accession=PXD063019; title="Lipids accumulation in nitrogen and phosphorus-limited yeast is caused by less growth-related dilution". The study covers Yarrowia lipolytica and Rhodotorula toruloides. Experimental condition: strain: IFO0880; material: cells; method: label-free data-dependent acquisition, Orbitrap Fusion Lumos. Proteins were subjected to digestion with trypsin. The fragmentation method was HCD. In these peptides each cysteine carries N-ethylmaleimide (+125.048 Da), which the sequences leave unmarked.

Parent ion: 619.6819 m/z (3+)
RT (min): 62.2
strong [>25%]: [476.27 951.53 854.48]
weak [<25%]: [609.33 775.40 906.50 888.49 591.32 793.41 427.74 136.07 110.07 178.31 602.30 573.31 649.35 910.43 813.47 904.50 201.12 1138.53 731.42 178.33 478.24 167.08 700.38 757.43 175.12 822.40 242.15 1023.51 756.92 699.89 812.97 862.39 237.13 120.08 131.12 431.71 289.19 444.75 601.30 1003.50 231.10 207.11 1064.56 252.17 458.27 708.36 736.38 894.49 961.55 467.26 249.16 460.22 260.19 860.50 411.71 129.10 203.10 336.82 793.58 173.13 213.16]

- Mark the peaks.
  175.12 → y1+
573.31 → y5+
757.43 → y7+
854.48 → y8+
427.74 → y8++
951.53 → y9+
476.27 → y9++
860.50 → y17++
237.13 → b2+
609.33 → b6+
793.41 → b8+
906.50 → b9+
478.24 → b5-H2O+
591.32 → b6-H2O+
775.40 → b8-H2O+
888.49 → b9-H2O+
444.75 → b9-H2O++
173.13 → SI-CO internal
201.12 → SI internal
242.15 → IQ internal
110.07 → imm. H

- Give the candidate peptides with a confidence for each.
  HVATSIPSLPPAIQQAAR
How sure: near certain

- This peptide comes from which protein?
  BY PROTMAP: gi|472586234|gb|EMS23762.1| vacuolar amino acid permease [Rhodosporidium toruloides NP11] gi|647397680|emb|CDR40916.1| RHTO0S05e08790g1_1 [Rhodosporidium toruloides] (FGENESH: predicted gene_12.220, A0A0K3CKK9, Rhodotorula toruloides), residues 492 to 509 (other genes whose proteins hold it: 2).

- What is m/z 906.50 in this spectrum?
  The m/z 906.50 peak is b9+, meaning the first 9 residues (HVATSIPSL), charge 1+.

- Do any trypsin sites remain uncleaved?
  No missed sites.

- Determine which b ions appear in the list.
  b2, b6, b8 and b9.